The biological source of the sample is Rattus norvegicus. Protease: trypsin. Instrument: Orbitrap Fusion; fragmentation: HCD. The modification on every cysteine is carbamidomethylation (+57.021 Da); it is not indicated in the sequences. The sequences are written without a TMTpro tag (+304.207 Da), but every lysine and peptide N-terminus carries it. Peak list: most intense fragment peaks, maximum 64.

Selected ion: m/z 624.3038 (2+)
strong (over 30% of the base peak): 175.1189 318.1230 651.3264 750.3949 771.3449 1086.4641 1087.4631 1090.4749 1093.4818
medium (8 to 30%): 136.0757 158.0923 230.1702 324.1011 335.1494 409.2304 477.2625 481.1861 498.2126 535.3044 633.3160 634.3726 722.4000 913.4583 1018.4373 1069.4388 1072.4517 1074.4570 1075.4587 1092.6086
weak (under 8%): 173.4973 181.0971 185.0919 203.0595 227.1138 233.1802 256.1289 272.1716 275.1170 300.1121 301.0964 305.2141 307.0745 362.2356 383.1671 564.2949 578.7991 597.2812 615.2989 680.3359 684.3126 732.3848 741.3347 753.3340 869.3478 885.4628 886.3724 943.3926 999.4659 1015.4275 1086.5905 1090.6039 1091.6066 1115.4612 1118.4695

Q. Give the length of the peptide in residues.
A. It contains 8 residues.

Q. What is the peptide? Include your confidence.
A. GDSSVYCR - confident

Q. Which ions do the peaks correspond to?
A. 175.1189: y1 | 335.1494: y2 | 498.2126: y3 | 597.2812: y4 | 684.3126: y5 | 771.3449: y6 | 886.3724: y7 | 362.2356: b1 | 477.2625: b2 | 564.2949: b3 | 651.3264: b4 | 750.3949: b5 | 913.4583: b6 | 158.0923: y1-NH3 | 318.1230: y2-NH3 | 481.1861: y3-NH3 | 753.3340: y6-H2O | 869.3478: y7-NH3 | 633.3160: b4-H2O | 732.3848: b5-H2O | 722.4000: a5 | 885.4628: a6 | 615.2989: prec-H2O++ | 324.1011: int(YC) | 136.0757: immonium Y | 305.2141: tag ion

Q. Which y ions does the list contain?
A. y1, y2, y3, y4, y5, y6 and y7.